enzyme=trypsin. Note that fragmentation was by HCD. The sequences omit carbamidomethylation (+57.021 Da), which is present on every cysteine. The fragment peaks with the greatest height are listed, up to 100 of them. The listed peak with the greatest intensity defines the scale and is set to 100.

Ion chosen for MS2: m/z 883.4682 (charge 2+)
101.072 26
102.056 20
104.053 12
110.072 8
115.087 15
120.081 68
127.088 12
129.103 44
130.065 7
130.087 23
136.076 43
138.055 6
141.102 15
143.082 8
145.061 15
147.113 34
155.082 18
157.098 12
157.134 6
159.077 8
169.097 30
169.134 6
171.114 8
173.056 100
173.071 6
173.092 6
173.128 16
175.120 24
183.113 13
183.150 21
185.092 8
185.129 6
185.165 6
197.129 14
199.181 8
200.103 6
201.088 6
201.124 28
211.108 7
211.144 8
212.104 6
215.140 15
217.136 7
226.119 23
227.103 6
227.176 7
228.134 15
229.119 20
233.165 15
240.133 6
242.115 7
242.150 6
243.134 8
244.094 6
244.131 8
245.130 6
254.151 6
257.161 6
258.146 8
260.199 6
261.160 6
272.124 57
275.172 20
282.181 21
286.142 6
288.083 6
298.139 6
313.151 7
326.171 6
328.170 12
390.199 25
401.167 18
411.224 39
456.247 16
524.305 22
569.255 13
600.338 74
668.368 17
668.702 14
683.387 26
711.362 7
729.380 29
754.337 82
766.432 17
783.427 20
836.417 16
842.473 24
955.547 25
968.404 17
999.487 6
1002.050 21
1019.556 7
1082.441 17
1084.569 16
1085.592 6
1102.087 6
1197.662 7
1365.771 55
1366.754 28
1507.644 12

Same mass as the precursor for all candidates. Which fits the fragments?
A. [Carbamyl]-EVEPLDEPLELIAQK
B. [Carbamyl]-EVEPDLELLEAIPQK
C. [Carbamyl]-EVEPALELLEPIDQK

C

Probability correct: 0.99
Peak identities:
147.113: y1
275.172: y2
390.199: y3
600.338: y5
729.380: y6
842.473: y7
955.547: y8
1365.771: y12
683.387: y12++
173.056: b1
272.124: b2
401.167: b3
569.255: b5
129.103: y1-H2O
130.087: y1-NH3
257.161: y2-H2O
258.146: y2-NH3
711.362: y6-H2O
145.061: a1
244.131: a2
282.181: int. PAL
298.139: int. EPA
326.171: int. VEP
411.224: int. EPAL
524.305: int. PALEL
101.072: imm(Q)
102.056: imm(E)